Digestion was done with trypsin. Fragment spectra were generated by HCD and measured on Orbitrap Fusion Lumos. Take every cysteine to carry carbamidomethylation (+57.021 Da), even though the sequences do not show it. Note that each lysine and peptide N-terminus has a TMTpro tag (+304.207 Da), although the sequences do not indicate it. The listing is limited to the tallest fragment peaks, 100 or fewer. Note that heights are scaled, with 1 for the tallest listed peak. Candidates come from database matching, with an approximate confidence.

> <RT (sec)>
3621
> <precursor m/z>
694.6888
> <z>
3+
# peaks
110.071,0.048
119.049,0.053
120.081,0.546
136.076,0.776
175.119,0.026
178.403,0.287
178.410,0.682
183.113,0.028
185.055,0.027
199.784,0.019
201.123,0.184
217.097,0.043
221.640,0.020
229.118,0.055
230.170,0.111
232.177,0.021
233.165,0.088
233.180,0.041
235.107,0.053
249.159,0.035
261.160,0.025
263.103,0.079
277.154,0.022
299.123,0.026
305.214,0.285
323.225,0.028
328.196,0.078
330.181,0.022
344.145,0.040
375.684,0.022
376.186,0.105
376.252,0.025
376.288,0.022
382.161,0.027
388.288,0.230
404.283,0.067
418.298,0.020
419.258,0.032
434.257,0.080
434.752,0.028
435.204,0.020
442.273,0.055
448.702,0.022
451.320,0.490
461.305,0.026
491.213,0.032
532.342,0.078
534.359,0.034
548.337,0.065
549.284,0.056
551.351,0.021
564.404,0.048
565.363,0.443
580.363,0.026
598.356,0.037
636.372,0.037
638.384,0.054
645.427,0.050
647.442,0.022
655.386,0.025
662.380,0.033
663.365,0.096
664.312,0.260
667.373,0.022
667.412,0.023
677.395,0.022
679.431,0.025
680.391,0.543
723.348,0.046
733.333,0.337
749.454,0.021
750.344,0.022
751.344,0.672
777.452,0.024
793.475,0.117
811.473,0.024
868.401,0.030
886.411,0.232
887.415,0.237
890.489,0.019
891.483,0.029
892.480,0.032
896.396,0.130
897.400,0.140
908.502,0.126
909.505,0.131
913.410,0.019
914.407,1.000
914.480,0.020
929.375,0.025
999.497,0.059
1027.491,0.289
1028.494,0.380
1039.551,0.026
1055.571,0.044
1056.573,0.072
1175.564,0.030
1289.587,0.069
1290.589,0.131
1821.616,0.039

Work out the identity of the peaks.
- 451.320: y1 +K
- 565.363: y2 +N
- 680.391: y3 +D
- 793.475: y4 +L
- 908.502: y5 +D
- 1055.571: y6 +F
- 434.257: b1 +E
- 549.284: b2 +D
- 664.312: b3 +D
- 751.344: b4 +S
- 914.407: b5 +Y
- 1027.491: b6 +L
- 1289.587: b8 +FD
- 548.337: y2-NH3
- 662.380: y3-H2O
- 663.365: y3-NH3
- 890.489: y5-H2O
- 891.483: y5-NH3
- 733.333: b4-H2O
- 896.396: b5-H2O
- 723.348: a4
- 886.411: a5
- 999.497: a6
- 201.123: DL-CO internal
- 229.118: DL internal
- 233.165: LF-CO internal
- 235.107: FD-CO internal
- 249.159: YL-CO internal
- 261.160: LF internal
- 263.103: FD internal
- 277.154: YL internal
- 344.145: DLD internal
- 376.186: LFD internal
- 491.213: FDLD internal
- 120.081: imm F
- 136.076: imm Y
- 305.214: intact tag
- 887.415: a5 M+1
- 892.480: y5-NH3 M+1
- 897.400: b5-H2O M+1
- 909.505: y5 M+1

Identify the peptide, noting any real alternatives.
EDDSYLFDLDNK (confidence 0.99)

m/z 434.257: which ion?
m/z 434.257: b1, the first residue (E), charge 1+.